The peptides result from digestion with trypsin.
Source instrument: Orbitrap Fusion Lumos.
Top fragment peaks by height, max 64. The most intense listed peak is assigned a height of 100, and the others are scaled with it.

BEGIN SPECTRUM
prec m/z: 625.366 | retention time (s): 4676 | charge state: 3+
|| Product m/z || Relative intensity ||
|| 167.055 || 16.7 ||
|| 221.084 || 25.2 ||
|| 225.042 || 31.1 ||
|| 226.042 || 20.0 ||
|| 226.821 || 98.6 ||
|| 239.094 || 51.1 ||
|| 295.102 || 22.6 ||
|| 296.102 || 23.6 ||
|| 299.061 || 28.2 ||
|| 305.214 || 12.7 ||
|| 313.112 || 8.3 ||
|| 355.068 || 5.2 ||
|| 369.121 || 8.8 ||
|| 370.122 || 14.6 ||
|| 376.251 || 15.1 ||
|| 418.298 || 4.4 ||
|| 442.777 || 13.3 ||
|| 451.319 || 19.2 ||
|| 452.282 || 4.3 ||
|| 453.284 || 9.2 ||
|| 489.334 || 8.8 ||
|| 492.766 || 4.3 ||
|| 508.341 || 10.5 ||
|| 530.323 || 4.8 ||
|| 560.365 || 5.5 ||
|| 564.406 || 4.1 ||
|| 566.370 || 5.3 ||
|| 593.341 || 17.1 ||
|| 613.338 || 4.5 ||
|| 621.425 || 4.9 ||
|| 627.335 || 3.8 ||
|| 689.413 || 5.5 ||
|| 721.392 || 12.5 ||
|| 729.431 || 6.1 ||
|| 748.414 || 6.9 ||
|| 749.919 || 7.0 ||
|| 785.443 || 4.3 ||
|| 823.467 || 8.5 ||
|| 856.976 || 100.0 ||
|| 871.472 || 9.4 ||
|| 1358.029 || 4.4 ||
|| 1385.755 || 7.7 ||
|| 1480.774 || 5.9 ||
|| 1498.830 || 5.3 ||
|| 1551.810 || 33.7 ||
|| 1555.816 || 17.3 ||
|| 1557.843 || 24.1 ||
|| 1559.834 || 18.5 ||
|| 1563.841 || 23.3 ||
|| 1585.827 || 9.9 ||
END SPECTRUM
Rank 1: (tmtpro)-AIAEATEAGLLGK(tmtpro) plus a sodium ion in place of a proton (+21.982 Da), site not determined
Estimated confidence: 0.40
Labelled peaks:
451.319,y(1)
508.341,y(2)
621.425,y(3)
593.341,y(9)++
1385.755,y(11)
1498.830,y(12)
749.919,y(12)++
376.251,b(1)
489.334,b(2)
560.365,b(3)
689.413,b(4)
305.214,tag ion